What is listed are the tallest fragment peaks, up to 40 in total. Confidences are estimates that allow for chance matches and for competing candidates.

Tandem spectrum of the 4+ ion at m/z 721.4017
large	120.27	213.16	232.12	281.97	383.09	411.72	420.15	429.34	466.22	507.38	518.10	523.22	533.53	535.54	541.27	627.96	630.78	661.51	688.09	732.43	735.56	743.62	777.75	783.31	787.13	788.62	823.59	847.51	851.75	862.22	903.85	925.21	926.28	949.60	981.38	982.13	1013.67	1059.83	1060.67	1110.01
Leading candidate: ISVPLGVVGVIFESRPNVTADAGALC(cam)LK (99%)
Precursor error: +1.4 ppm; Matched intensity: 42%; Backbone bonds with an ion: 14 of 27; Measured neutral mass: 2881.578 Da
Peaks accounted for: y3 +C(cam)LK 420.15, y4 +L 533.53, y6 +GA 661.51, y7 +A 732.43, y8 +D 847.51, y14^2+ 743.62, y15^2+ +S 787.13, y16^2+ +E 851.75, y17^2+ +F 925.21, y18^2+ +I 981.38, y19^3+ +V 688.09, y20^2+ +G 1059.83, y25^3+ 862.22, b11^2+ 518.10, b15^2+ 777.75, imm F 120.27

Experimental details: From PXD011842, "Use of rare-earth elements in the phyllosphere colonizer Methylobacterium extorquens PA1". The sample comes from Methylorubrum extorquens PA1. Sample conditions: strain: PA1; material: bacterial cells. Protein cleavage by trypsin. Spectra were recorded on Orbitrap Fusion using HCD fragmentation. The fragment scans are low resolution (about ±0.5 m/z).